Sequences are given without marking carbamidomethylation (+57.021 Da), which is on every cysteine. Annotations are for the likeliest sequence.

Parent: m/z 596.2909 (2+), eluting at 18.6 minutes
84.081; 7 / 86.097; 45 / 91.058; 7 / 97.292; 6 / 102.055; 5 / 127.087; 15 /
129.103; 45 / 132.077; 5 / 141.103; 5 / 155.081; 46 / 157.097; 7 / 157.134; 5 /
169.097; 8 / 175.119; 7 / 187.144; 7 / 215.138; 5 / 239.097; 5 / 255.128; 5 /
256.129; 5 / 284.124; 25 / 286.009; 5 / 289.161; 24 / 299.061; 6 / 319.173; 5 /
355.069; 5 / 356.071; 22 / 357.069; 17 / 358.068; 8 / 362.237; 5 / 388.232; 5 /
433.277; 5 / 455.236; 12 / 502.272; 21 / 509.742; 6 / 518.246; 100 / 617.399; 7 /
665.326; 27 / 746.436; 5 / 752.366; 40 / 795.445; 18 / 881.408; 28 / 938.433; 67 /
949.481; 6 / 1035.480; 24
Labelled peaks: imm E (102.055) | internal-PG-CO (127.087) | a2 (129.103) | internal-PG (155.081) | b2 (157.097) | y1 (175.119) | internal-PGE (284.124) | y3 (289.161) | y4 (388.232) | y5 (502.272) | y10(2+) (518.246) | y6 (665.326) | y7 (752.366) | y8 (881.408) | y9 (938.433) | y10 (1035.480)
Peptide candidates:
  GVPGESYNVGGR (99%)
Precursor mass error: -0.6 ppm
Intensity explained: 66%
Cleavages seen: 9 of 11
Taxon: Caulobacter vibrioides
Stretches of unproven order: G1-V2
Apparently also in the isolation window: TGRNPATGATIEIAASKK (3+), giving y3 (362.237) | y4 (433.277) | y6 (617.399) | y7 (746.436)

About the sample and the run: The biological material was derived from Caulobacter vibrioides. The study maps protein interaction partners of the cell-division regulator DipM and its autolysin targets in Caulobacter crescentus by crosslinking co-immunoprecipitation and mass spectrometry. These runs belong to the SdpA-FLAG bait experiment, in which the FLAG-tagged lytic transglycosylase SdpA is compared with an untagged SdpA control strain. Cleavage enzyme: trypsin. Measured on Q Exactive Plus (HCD).